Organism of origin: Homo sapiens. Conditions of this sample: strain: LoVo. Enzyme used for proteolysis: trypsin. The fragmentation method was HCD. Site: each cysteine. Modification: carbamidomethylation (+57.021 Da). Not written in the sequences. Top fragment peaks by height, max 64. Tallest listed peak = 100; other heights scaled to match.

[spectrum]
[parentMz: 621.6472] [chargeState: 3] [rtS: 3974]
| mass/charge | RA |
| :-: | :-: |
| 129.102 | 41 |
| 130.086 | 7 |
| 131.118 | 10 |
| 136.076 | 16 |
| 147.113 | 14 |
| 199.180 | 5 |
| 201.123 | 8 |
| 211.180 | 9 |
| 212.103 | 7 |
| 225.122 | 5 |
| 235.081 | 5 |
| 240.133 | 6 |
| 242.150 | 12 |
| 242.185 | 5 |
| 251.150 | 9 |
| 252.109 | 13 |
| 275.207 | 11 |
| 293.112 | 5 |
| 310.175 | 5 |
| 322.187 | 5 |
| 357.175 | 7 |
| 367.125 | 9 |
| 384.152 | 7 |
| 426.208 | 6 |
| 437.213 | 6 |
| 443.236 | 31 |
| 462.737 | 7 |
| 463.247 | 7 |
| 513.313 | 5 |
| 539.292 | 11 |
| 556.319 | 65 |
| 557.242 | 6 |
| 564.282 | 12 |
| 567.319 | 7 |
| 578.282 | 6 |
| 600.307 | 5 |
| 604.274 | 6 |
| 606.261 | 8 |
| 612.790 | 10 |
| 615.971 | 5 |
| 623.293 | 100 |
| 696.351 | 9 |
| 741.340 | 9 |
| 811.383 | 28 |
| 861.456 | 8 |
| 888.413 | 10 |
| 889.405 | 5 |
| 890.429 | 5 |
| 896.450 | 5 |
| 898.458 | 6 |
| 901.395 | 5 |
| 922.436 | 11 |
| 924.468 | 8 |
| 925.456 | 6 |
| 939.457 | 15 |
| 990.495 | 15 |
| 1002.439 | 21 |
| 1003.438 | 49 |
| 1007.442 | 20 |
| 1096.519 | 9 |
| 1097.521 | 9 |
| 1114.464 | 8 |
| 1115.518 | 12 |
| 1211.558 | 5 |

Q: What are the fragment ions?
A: 147.113 y1 +K | 275.207 y2 +K | 567.319 y4 +YE | 696.351 y5 +E | 811.383 y6 +D | 924.468 y7 +I | 462.737 y7^2 | 1096.519 y9 +GD | 443.236 b3 +[+43.0058]-RKD | 556.319 b4 +L | 939.457 b8 | 129.102 y1-H2O | 130.086 y1-NH3 | 426.208 b3-NH3 | 539.292 b4-NH3 | 922.436 b8-NH3 | 615.971 precursor-NH3^3 | 384.152 int(PNGD) | 136.076 Y immonium | 1097.521 y9 M+1

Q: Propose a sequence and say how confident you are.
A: [+43.0058]-RKDLPNGDIDEYEKK
Match confidence: almost certain, 99%

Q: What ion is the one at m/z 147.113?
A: m/z 147.113 is y1: the last residue (K), charge 1+.